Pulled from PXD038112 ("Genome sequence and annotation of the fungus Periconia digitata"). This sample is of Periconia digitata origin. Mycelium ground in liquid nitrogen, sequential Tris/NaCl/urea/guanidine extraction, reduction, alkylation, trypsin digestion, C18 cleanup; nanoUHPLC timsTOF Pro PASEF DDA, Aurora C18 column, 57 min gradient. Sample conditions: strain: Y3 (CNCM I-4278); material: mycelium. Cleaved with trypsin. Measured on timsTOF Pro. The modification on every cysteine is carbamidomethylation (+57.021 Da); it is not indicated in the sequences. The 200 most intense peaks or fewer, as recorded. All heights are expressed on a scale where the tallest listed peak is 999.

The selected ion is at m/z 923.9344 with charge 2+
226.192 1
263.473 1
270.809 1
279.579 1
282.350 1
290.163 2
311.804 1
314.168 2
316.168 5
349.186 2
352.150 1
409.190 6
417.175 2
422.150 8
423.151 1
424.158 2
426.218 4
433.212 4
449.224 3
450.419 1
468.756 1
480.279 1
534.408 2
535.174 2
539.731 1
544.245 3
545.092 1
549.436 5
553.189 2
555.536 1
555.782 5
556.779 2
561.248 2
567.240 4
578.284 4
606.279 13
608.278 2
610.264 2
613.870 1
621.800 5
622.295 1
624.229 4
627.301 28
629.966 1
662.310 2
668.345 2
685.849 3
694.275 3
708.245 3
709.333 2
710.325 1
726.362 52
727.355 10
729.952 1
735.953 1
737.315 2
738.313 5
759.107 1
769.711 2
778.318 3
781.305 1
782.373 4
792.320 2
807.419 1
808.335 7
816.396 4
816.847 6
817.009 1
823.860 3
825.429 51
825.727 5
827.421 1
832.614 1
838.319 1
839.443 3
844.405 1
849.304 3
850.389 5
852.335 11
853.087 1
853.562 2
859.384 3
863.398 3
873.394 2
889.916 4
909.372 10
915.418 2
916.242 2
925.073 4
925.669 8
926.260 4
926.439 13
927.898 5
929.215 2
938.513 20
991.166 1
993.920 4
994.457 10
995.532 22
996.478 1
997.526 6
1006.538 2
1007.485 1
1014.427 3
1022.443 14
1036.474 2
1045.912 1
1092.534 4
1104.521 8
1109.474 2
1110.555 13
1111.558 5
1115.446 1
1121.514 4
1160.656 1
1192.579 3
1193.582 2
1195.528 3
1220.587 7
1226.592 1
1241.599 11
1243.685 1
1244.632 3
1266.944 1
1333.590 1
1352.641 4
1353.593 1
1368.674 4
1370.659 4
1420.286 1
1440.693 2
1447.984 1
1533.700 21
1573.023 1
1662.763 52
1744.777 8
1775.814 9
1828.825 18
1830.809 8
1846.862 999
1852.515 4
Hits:
* AIEYEMDGIVVSNHGGR	firm, 99%
Modifications: none
Calculated mass: 1845.8679 Da
Precursor error: -7.4 ppm
Bond coverage: 12 of 16
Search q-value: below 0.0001
Source protein: FMN hydroxy acid dehydrogenase domain-containing protein (PDIGIT_LOCUS1343, A0A9W4U2P7)
Measured neutral mass: 1845.854 Da
Marked peaks: prec at 1846.862 | y7 at 726.362 | y15 at 1662.763 | y8 at 825.429 | y6 at 627.301 | y10 at 995.532 | y14 at 1533.700 | y9 at 938.513 | b9 at 1022.443 | y11 at 1110.555 | b5 at 606.279 | y12 at 1241.599 | b7 at 852.335 | b8 at 909.372 | a9 at 994.457 | y16 at 1775.814 | b11 at 1220.587 | y4-NH3 at 409.190 | y11 iso1 at 1111.558 | y11²⁺ at 555.782 | a5 at 578.284 | b10 at 1121.514 | y4 at 426.218 | y13-H2O at 1352.641 | y13 at 1370.659 | y11-H2O at 1092.534 | a11 at 1192.579 | b6 at 737.315 | y7-NH3 at 709.333 | prec-NH3²⁺ at 915.418 | y6-NH3 at 610.264 | a11 iso1 at 1193.582 | internal MDGI at 417.175 | b3 at 314.168 | y8-H2O at 807.419 | y13-NH3 at 1353.593